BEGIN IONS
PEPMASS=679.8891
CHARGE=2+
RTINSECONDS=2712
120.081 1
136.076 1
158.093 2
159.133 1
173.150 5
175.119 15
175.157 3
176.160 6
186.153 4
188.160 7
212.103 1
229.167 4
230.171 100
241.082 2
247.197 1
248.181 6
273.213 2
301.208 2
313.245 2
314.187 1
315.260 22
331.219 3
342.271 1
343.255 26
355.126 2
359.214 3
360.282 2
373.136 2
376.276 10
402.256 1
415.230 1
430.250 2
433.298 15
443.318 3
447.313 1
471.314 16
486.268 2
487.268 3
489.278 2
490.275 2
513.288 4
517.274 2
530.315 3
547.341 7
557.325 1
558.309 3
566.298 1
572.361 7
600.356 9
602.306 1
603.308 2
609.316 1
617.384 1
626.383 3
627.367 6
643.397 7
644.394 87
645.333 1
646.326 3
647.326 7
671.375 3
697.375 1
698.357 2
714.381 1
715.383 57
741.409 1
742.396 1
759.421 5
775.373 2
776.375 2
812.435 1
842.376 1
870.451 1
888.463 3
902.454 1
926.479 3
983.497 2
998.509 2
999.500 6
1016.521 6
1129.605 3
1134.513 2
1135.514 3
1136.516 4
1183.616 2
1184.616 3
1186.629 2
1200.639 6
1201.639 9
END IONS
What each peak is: 376.276: y1 | 433.298: y2 | 547.341: y3 | 644.394: y4 | 759.421: y5 | 888.463: y6 | 1016.521: y7 | 343.255: b1 | 471.314: b2 | 600.356: b3 | 715.383: b4 | 812.435: b5 | 926.479: b6 | 983.497: b7 | 530.315: y3-17 | 626.383: y4-18 | 627.367: y4-17 | 314.187: y4-17(2+) | 741.409: y5-18 | 742.396: y5-17 | 870.451: y6-18 | 998.509: y7-18 | 999.500: y7-17 | 697.375: b4-18 | 698.357: b4-17 | 315.260: a1 | 443.318: a2 | 572.361: a3 | 671.375: parent-17(2+) | 212.103: int PN | 355.126: int QED-18 | 373.136: int QED | 230.171: tag ion
Peptide candidates:
1) [TMT6plex]-IQEDPNGK[TMT6plex] | almost certain, 99%
Calculated mass: 1357.7607 Da
Precursor error: +2.1 ppm
Intensity explained: 72%
Cleavages seen: 7 of 7
From protein: Cell adhesion molecule 3 (Cadm3, Q99N28)
Protein's organism: Mus musculus
Residues whose order the peaks leave open: none

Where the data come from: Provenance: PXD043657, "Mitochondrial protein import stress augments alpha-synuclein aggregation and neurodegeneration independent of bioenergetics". Species sampled: Mus musculus. Sample details: material: spinal cord, Triton X-100 insoluble fraction; extract: 0.5% Triton X-100 insoluble fraction. Protein cleavage by trypsin. Tandem mass spectra were obtained on Orbitrap Fusion Lumos.